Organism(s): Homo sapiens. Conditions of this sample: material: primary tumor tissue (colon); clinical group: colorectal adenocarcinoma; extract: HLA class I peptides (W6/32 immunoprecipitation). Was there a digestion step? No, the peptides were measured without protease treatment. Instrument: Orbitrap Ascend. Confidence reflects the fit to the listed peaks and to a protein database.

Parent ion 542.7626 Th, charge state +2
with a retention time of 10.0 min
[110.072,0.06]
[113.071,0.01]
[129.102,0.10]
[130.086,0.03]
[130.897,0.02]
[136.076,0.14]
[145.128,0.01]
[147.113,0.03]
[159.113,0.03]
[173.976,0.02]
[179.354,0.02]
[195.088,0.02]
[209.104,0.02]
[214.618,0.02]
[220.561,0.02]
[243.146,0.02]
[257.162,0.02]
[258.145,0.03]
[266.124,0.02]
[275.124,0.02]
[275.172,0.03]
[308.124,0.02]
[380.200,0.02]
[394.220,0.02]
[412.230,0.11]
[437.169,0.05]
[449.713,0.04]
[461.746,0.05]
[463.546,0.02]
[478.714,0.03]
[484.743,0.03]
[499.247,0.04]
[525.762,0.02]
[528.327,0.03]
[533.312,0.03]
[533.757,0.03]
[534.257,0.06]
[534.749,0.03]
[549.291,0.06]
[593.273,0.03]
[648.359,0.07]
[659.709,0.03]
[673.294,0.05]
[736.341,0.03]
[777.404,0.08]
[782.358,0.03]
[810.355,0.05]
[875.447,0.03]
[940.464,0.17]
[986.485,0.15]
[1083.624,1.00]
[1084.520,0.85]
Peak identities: 147.113: y1, 275.172: y2, 412.230: y3, 549.291: y4, 648.359: y5, 777.404: y6, 940.464: y7, 499.247: y8(2+), 308.124: b3, 437.169: b4, 673.294: b6, 810.355: b7, 129.102: y1-H2O, 130.086: y1-NH3, 257.162: y2-H2O, 258.145: y2-NH3, 394.220: y3-H2O, 380.200: y6-H2O(2+), 782.358: a7, 533.757: precursor-H2O(2+), 1084.520: precursor, 110.072: imm H, 136.076: imm Y
Call: SGYEVHHQK
Est. probability: 99%
Alternatives: n/a
Error: +0.8 ppm
Matched intensity: 53%
Bonds covered: 8 of 8
From protein: Amyloid-beta precursor protein (APP, P05067)
Position in protein: 679-687
Protein's organism: Homo sapiens
Measured neutral mass: 1083.511 Da
Stretches of unproven order: none